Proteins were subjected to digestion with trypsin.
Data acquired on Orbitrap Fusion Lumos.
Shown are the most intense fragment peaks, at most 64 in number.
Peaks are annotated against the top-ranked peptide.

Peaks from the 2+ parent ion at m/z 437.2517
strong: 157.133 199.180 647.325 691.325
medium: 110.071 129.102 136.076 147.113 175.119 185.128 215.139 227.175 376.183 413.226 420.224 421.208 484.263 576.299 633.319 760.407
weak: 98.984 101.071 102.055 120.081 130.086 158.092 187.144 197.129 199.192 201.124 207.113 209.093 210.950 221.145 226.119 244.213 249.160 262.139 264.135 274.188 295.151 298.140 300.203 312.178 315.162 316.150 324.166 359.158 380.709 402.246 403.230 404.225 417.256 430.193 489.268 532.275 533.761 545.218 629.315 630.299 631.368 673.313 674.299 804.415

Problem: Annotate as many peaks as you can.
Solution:
immonium H: 110.071
immonium Y: 136.076
y(1)-NH3: 158.092
y(1): 175.119
a(2): 199.180
b(2): 227.175
y(2)-NH3: 295.151
y(2): 312.178
y(5)-H2O 2+: 315.162
y(5) 2+: 324.166
y(6) 2+: 380.709
y(3): 413.226
y(4): 484.263
y(5)-H2O: 629.315
y(5)-NH3: 630.299
y(5): 647.325
y(6): 760.407

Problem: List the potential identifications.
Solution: LLYATHR (confidence 0.99)
Further peaks fit a co-eluting peptide: AIDSLNDK [z=2] - y(1) 147.113, b(2) 185.128, y(2) 262.139, y(3) 376.183, y(4) 489.268, y(5) 576.299, y(6) 691.325, y(7) 804.415